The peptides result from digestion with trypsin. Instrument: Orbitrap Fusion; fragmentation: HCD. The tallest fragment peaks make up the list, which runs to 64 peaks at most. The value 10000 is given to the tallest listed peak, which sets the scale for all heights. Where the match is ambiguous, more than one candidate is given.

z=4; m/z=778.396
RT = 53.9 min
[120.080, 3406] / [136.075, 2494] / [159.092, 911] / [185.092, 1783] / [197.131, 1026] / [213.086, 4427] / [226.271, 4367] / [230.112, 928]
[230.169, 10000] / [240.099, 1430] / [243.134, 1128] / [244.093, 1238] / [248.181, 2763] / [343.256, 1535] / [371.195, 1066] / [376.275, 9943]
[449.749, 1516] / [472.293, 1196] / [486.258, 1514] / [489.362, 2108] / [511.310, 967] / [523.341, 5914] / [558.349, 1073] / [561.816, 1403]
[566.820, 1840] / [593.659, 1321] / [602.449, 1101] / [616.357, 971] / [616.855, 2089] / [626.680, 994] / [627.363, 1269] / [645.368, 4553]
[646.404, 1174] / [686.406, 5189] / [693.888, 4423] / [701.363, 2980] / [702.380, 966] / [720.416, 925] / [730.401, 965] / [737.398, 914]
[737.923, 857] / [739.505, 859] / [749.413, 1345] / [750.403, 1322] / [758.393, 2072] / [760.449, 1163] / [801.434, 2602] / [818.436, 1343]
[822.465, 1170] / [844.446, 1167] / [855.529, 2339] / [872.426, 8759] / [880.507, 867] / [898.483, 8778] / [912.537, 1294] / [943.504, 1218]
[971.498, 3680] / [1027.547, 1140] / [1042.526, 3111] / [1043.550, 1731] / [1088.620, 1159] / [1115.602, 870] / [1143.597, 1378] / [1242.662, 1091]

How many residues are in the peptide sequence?
Number of residues: 24.

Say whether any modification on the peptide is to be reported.
Yes; a TMT 6/10/11-plex tag on the N-terminus, deamidation on N5 and a TMT 6/10/11-plex tag on K24.

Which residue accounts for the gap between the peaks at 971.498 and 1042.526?
The residue mass of alanine (A) is 71.037, which matches the gap of 71.028.

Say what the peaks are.
whole tag = 230.169, y1 = 376.275, y5 = 898.483, b7 = 872.426, y2 = 523.341, y3 = 686.406, int PD = 213.086, b8 = 971.498, imm(F) = 120.080, b9 = 1042.526, b5 = 701.363, y4 = 801.434, imm(Y) = 136.075, b6 = 758.393, int PD-CO = 185.092, b1 = 343.256, y5^2+ = 449.749, y7-H2O^2+ = 561.816, b10 = 1143.597, int EGG = 244.093, a8 = 943.504, b2 = 472.293, y6 = 1027.547, int LE = 243.134, int LEQ = 371.195, b3-H2O = 511.310, int TQ = 230.112

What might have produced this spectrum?
[+229.1629]-IEGGN[+0.9840]GNVATQQNSLEQLEPDYFK[+229.1629] - 95%

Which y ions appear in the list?
y1, y2, y3, y4, y5 and y6.

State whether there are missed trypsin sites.
No site was missed.

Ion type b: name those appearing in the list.
b1, b2, b5, b6, b7, b8, b9 and b10.